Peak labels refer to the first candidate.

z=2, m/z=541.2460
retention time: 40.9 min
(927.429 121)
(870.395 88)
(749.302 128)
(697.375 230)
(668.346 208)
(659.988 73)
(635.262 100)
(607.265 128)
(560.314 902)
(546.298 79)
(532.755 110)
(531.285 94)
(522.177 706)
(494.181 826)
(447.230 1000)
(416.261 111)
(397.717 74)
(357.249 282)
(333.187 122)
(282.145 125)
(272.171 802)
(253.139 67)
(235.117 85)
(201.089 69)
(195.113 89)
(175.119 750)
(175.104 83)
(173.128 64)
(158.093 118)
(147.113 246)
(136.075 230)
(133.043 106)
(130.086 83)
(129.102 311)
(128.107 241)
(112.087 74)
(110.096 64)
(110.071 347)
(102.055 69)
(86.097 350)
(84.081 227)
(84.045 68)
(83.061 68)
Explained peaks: 447.230: y4, 560.314: y5, 494.181: a5, 175.119: y1, 522.177: b5, 86.097: imm L/I, 110.071: imm H, 697.375: y6, 749.302: b7, 607.265: a6, 333.187: y3, 158.093: y1-NH3, 635.262: b6, 235.117: int(PH), 112.087: imm R-NH3, 397.717: y7++
Call: C(+39.99)SGPHINSAR
Match probability: 0.70
Alternative assignments: something else - 0.30
Precursor neutral mass: 1080.477 Da

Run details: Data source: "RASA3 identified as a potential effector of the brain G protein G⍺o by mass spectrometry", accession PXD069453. Sample: Mus musculus. Sample conditions: material: whole brain lysate immunoprecipitate; treatment: control IgG IP; extract: gel plug in-gel tryptic digest. Proteolytic enzyme: trypsin. Instrument: Q Exactive Plus.